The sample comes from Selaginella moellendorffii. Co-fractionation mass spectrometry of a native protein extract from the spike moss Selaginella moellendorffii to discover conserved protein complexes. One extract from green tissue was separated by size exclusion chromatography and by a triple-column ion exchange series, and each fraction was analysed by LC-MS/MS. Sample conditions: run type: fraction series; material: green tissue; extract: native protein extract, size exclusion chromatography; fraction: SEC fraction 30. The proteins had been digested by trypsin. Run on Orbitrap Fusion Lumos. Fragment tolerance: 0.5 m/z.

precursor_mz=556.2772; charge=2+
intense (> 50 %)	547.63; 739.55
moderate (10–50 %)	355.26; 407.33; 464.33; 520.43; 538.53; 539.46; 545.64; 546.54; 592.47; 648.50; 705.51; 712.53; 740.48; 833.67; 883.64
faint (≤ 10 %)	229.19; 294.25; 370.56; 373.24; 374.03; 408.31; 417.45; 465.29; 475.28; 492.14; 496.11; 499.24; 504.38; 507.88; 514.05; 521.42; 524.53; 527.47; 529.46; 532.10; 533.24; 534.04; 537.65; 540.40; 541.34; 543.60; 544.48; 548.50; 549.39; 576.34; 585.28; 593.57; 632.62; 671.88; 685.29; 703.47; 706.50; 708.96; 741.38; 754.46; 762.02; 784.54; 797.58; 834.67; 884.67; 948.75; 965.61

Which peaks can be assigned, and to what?
294.25: y2 +M[Oxidation]K; 464.33: y4 +GL; 592.47: y5 +Q; 833.67: y7 +QL; 417.45: y7^2; 520.43: b4; 648.50: b5 +Q; 965.61: b8 +GLM[Oxidation]; 407.33: b3 or y3; 705.51: y6 or b6; 547.63: precursor-H2O^2; 465.29: y4 iso1; 521.42: b4 iso1; 593.57: y5 iso1; 834.67: y7 iso1

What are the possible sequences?
YDQLQGLM[Oxidation]K
Certainty: firm